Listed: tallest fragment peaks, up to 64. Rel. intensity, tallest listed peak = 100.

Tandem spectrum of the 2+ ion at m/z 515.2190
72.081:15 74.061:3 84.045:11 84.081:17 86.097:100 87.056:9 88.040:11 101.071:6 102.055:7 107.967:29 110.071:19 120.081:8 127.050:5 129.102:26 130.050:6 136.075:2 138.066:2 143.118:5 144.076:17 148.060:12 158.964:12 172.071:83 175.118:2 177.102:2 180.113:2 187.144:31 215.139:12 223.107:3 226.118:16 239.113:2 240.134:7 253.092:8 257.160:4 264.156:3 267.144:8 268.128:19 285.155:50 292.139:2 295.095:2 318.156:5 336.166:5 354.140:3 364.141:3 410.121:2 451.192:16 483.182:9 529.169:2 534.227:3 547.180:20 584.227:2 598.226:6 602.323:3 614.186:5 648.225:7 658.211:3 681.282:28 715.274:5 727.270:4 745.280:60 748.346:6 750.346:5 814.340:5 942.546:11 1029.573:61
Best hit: NGLPTHDM(+15.99)E (prob. 99%)
Modified residues: oxidation on M8
Theoretical neutral mass: 1028.4233 Da
Error: +0.1 ppm
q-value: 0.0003
Neutral mass: 1028.423 Da
Marked peaks:
72.081 15 ?
74.061 3 immonium T
84.045 11 immonium E-H2O
84.081 17 ?
86.097 100 immonium L/I
87.056 9 a1
88.040 11 immonium D
101.071 6 ?
102.055 7 immonium E
107.967 29 ?
110.071 19 immonium H
120.081 8 ?
127.050 5 ?
129.102 26 ?
130.050 6 y1-H2O
136.075 2 ?
138.066 2 ?
143.118 5 ?
144.076 17 a2
148.060 12 y1
158.964 12 ?
172.071 83 b2
175.118 2 ?
177.102 2 ?
180.113 2 ?
187.144 31 ?
215.139 12 ?
223.107 3 ?
226.118 16 ?
239.113 2 int. TH
240.134 7 ?
253.092 8 int. HD
257.160 4 a3
264.156 3 ?
267.144 8 b3-H2O
268.128 19 b3-NH3
285.155 50 b3
292.139 2 ?
295.095 2 y2
318.156 5 int. PTH-H2O
336.166 5 int. PTH
354.140 3 int. THD
364.141 3 y6-H2O++
410.121 2 y3
451.192 16 int. PTHD
483.182 9 y4-CH4SO
529.169 2 y4-H2O
534.227 3 ?
547.180 20 y4
584.227 2 y5-CH4SO
598.226 6 int. PTHDM(+15.99)
602.323 3 ?
614.186 5 ?
648.225 7 y5
658.211 3 ?
681.282 28 y6-CH4SO
715.274 5 ?
727.270 4 y6-H2O
745.280 60 y6
748.346 6 ?
750.346 5 ?
814.340 5 ?
942.546 11 ?
1029.573 61 ?

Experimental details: Source organism: Homo sapiens. The study maps phosphorylation sites on recombinant human Sgk3 kinase purified from two expression hosts, insect Sf9 cells and human HEK 293T cells, to check stimulation loop, turn motif and hydrophobic motif phosphorylation. Each purified protein was digested with GluC and analysed by LC-MS/MS. Sample conditions: strain: HEK 293T cells (expression host); material: purified recombinant Sgk3 protein; extract: GluC digest. enzyme=Glu-C. The measurements were made on Q Exactive. Where isotope peaks gave a fragment's charge, it was converted to its singly charged m/z.